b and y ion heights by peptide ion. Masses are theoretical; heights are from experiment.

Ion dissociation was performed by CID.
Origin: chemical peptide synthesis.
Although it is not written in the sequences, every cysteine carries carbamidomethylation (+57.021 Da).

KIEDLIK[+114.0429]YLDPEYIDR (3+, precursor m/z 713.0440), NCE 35
BEGIN PEAKS
	peak(1345.736, 80) b10
	peak(1230.709, 20) b9
	peak(1183.563, 80) y9
	peak(1117.625, 50) b8
	peak(1020.500, 170) y8
	peak(1005.015, 60) y15(2+)
	peak(982.007, 70) b15(2+)
	peak(954.562, 120) b7
	peak(948.473, 70) y14(2+)
	peak(924.493, 20) b14(2+)
	peak(907.416, 569) y7
	peak(883.952, 30) y13(2+)
	peak(867.951, 20) b13(2+)
	peak(826.438, 50) y12(2+)
	peak(792.389, 999) y6
	peak(786.419, 30) b12(2+)
	peak(769.896, 40) y11(2+)
	peak(695.336, 170) y5
	peak(673.372, 490) b10(2+)
	peak(615.858, 240) b9(2+)
	peak(599.340, 190) b5
	peak(592.285, 40) y9(2+)
	peak(566.293, 130) y4
	peak(559.316, 90) b8(2+)
	peak(510.753, 20) y8(2+)
	peak(486.256, 90) b4
	peak(477.785, 20) b7(2+)
	peak(454.211, 40) y7(2+)
	peak(403.230, 50) y3
	peak(396.698, 230) y6(2+)
	peak(371.229, 40) b3
	peak(290.146, 20) y2
	peak(242.186, 10) b2
END PEAKS

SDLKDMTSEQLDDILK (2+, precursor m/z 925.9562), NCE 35
BEGIN PEAKS
	peak(1704.800, 40) b15
	peak(1591.716, 50) b14
	peak(1535.762, 20) y13
	peak(1478.631, 70) b13
	peak(1407.667, 350) y12
	peak(1363.605, 100) b12
	peak(1292.640, 200) y11
	peak(1248.578, 40) b11
	peak(1161.600, 330) y10
	peak(1135.494, 40) b10
	peak(1060.552, 250) y9
	peak(1007.435, 60) b9
	peak(973.520, 70) y8
	peak(882.440, 20) y15(2+)
	peak(878.392, 30) b8
	peak(844.477, 90) y7
	peak(824.927, 999) y14(2+)
	peak(796.361, 20) b14(2+)
	peak(791.360, 70) b7
	peak(768.385, 120) y13(2+)
	peak(739.819, 20) b13(2+)
	peak(716.419, 70) y6
	peak(690.313, 70) b6
	peak(603.335, 60) y5
	peak(559.272, 70) b5
	peak(488.308, 120) y4
	peak(444.245, 10) b4
	peak(373.281, 40) y3
END PEAKS

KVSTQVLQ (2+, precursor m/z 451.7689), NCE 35
BEGIN PEAKS
	peak(774.436, 108) y7
	peak(756.461, 999) b7
	peak(675.367, 927) y6
	peak(643.377, 373) b6
	peak(588.335, 48) y5
	peak(544.309, 169) b5
	peak(487.287, 108) y4
	peak(416.250, 241) b4
	peak(378.734, 84) b7(2+)
	peak(359.229, 120) y3
	peak(322.192, 24) b6(2+)
	peak(315.203, 36) b3
	peak(260.160, 229) y2
	peak(228.171, 72) b2
	peak(147.076, 325) y1
END PEAKS

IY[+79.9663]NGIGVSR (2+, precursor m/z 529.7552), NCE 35
BEGIN PEAKS
	peak(945.419, 210) y8
	peak(884.391, 200) b8
	peak(797.359, 130) b7
	peak(702.389, 999) y7
	peak(698.291, 40) b6
	peak(641.269, 170) b5
	peak(588.346, 230) y6
	peak(473.213, 130) y8(2+)
	peak(471.164, 390) b3
	peak(418.241, 649) y4
	peak(361.219, 70) y3
	peak(357.121, 629) b2
	peak(262.151, 340) y2
	peak(175.119, 120) y1
END PEAKS

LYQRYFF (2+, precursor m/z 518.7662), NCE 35
BEGIN PEAKS
	peak(923.441, 70) y6
	peak(871.446, 899) b6
	peak(760.378, 999) y5
	peak(724.378, 220) b5
	peak(632.319, 160) y4
	peak(561.314, 110) b4
	peak(476.218, 40) y3
	peak(462.224, 90) y6(2+)
	peak(436.227, 649) b6(2+)
	peak(405.213, 110) b3
	peak(380.692, 30) y5(2+)
	peak(362.692, 10) b5(2+)
	peak(313.155, 170) y2
	peak(277.155, 280) b2
	peak(166.086, 350) y1
END PEAKS

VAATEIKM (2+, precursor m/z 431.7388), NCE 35
BEGIN PEAKS
	peak(763.402, 160) y7
	peak(713.419, 280) b7
	peak(692.365, 999) y6
	peak(621.328, 210) y5
	peak(585.324, 180) b6
	peak(520.280, 90) y4
	peak(472.240, 60) b5
	peak(391.237, 150) y3
	peak(382.205, 20) y7(2+)
	peak(357.213, 170) b7(2+)
	peak(346.686, 50) y6(2+)
	peak(343.198, 80) b4
	peak(278.153, 120) y2
	peak(242.150, 90) b3
	peak(171.113, 350) b2
	peak(150.058, 150) y1
END PEAKS

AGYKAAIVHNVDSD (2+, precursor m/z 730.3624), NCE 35
BEGIN PEAKS
	peak(1124.621, 50) b11
	peak(1040.501, 180) y10
	peak(1025.553, 80) b10
	peak(969.464, 110) y9
	peak(911.510, 250) b9
	peak(898.427, 180) y8
	peak(785.342, 330) y7
	peak(774.451, 340) b8
	peak(694.844, 80) y13(2+)
	peak(686.274, 629) y6
	peak(675.382, 420) b7
	peak(666.333, 70) y12(2+)
	peak(663.844, 759) b13(2+)
	peak(620.328, 999) b12(2+)
	peak(584.801, 70) y11(2+)
	peak(562.298, 380) b6
	peak(549.215, 230) y5
	peak(513.280, 460) b10(2+)
	peak(491.261, 130) b5
	peak(485.235, 50) y9(2+)
	peak(456.259, 110) b9(2+)
	peak(449.717, 40) y8(2+)
	peak(435.172, 20) y4
	peak(420.224, 40) b4
	peak(336.104, 20) y3
	peak(292.129, 40) b3
	peak(221.077, 10) y2
END PEAKS

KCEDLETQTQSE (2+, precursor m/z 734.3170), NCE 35
BEGIN PEAKS
	peak(1320.574, 30) b11
	peak(1233.542, 589) b10
	peak(1179.501, 10) y10
	peak(1105.483, 320) b9
	peak(1050.459, 50) y9
	peak(1004.435, 749) b8
	peak(935.432, 70) y8
	peak(876.377, 370) b7
	peak(822.348, 290) y7
	peak(775.329, 999) b6
	peak(693.305, 799) y6
	peak(660.790, 739) b11(2+)
	peak(646.286, 500) b5
	peak(617.274, 220) b10(2+)
	peak(592.257, 190) y5
	peak(553.245, 80) b9(2+)
	peak(533.202, 110) b4
	peak(464.199, 280) y4
	peak(418.175, 50) b3
	peak(363.151, 80) y3
	peak(289.133, 10) b2
	peak(235.092, 160) y2
END PEAKS

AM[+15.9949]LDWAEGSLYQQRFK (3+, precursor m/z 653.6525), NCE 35
BEGIN PEAKS
	peak(870.939, 999) y14(2+)
	peak(814.397, 350) y13(2+)
	peak(756.883, 170) y12(2+)
	peak(663.844, 80) y11(2+)
	peak(633.270, 70) b5
	peak(628.325, 40) y10(2+)
	peak(563.804, 30) y9(2+)
	peak(447.191, 10) b4
	peak(332.164, 20) b3
	peak(219.080, 30) b2
END PEAKS

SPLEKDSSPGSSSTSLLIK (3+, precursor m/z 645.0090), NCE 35
BEGIN PEAKS
	peak(1089.615, 33) y11
	peak(1085.511, 22) b11
	peak(998.479, 44) b10
	peak(992.562, 88) y10
	peak(935.541, 88) y9
	peak(893.957, 88) b18(2+)
	peak(874.967, 241) y17(2+)
	peak(848.509, 220) y8
	peak(844.405, 395) b8
	peak(837.415, 33) b17(2+)
	peak(818.425, 143) y16(2+)
	peak(780.873, 66) b16(2+)
	peak(761.477, 230) y7
	peak(757.373, 55) b7
	peak(753.904, 88) y15(2+)
	peak(724.331, 33) b15(2+)
	peak(680.815, 22) b14(2+)
	peak(674.445, 187) y6
	peak(670.341, 11) b6
	peak(632.343, 22) y13(2+)
	peak(630.291, 88) b13(2+)
	peak(588.827, 66) y12(2+)
	peak(586.775, 121) b12(2+)
	peak(573.397, 99) y5
	peak(555.314, 33) b5
	peak(545.311, 999) y11(2+)
	peak(543.259, 99) b11(2+)
	peak(499.743, 55) b10(2+)
	peak(486.365, 33) y4
	peak(471.232, 33) b9(2+)
	peak(468.274, 22) y9(2+)
	peak(427.219, 55) b4
	peak(424.758, 11) y8(2+)
	peak(373.281, 22) y3
	peak(298.176, 33) b3
	peak(260.197, 22) y2
END PEAKS